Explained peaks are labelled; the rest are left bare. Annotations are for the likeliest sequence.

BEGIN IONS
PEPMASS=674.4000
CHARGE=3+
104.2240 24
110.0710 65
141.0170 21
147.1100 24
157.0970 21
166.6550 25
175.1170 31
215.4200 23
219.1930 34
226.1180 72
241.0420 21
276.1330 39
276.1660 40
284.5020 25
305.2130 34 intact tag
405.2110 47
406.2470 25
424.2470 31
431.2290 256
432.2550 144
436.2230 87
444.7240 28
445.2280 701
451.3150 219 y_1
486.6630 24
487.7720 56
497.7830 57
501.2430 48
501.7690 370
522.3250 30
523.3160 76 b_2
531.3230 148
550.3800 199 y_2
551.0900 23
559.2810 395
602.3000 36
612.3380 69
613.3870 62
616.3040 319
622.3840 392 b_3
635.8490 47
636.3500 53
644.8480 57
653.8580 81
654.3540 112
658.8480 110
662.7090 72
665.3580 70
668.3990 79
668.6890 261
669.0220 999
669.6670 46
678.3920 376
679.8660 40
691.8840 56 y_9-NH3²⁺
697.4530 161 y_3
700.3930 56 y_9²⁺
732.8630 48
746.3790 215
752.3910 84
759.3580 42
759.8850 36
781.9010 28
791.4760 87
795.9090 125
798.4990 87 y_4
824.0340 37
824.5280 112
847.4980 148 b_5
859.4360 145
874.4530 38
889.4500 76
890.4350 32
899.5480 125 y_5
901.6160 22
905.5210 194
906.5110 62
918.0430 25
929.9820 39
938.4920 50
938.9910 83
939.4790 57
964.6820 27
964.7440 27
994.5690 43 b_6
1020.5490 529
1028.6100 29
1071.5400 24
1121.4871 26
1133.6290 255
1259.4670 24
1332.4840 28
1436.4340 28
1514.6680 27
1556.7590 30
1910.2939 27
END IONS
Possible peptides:
- (itraq8)-AFVPQFQTTFVK(itraq8) 0.90
Calculated mass: 2020.1607 Da
Mass error: +8.6 ppm
Protein match: TOG domain-containing protein (PHATRDRAFT_49748, B7GBS0)

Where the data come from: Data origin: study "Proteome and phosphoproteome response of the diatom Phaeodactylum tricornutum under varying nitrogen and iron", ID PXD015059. The biological material was derived from Phaeodactylum tricornutum. The proteins underwent trypsin digestion. Acquired on LTQ Orbitrap Velos.